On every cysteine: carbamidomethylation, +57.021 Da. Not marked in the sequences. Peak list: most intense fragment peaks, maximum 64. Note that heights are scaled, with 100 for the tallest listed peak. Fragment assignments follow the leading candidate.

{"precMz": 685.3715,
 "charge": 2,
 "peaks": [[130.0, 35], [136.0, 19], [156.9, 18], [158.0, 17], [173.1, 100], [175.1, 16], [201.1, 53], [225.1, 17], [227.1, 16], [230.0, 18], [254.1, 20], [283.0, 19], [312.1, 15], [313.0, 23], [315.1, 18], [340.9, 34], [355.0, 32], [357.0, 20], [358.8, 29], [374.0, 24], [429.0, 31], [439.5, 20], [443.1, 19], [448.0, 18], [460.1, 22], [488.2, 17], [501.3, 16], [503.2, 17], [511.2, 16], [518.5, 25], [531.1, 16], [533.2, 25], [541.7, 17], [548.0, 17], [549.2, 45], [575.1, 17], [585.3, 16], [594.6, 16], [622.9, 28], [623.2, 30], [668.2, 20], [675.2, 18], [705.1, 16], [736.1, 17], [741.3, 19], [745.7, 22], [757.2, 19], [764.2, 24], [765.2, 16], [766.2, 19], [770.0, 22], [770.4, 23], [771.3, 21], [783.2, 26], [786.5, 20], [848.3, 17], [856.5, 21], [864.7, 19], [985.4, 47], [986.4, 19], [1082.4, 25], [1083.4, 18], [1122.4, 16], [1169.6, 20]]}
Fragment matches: [(460.1, "y4"), (623.2, "y5"), (770.4, "y6"), (985.4, "y8"), (1082.4, "y9"), (541.7, "y9²⁺"), (1169.6, "y10"), (585.3, "y10²⁺"), (201.1, "b2"), (130.0, "y1-NH3"), (355.0, "y3-H2O"), (443.1, "y4-NH3"), (173.1, "a2"), (357.0, "a4"), (136.0, "imm(Y)"), (986.4, "y8+i"), (1083.4, "y9+i")]
Peptide: SLSPSQFYSILK
Match confidence: 0.99
Alternative assignments: none close
Chemical formula: C64H100N14O19; Theoretical neutral mass: 1368.7289 Da; Mass error: -0.3 ppm; Intensity explained: 35%; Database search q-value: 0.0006; Source protein: UDP-glucuronate decarboxylase (Tery_2478, Q111Y7); Position in protein: 667-678; Protein's organism: Trichodesmium erythraeum; Stretches of unproven order: S1-L2, S5-Q6, S9-K12

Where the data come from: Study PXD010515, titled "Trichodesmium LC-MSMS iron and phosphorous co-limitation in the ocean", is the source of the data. Species sampled: Trichodesmium erythraeum IMS101. Conditions of this sample: strain: IMS101. For digestion, trypsin was used. The instrument was Orbitrap Fusion. Expect fragment mass errors of up to 0.5 m/z.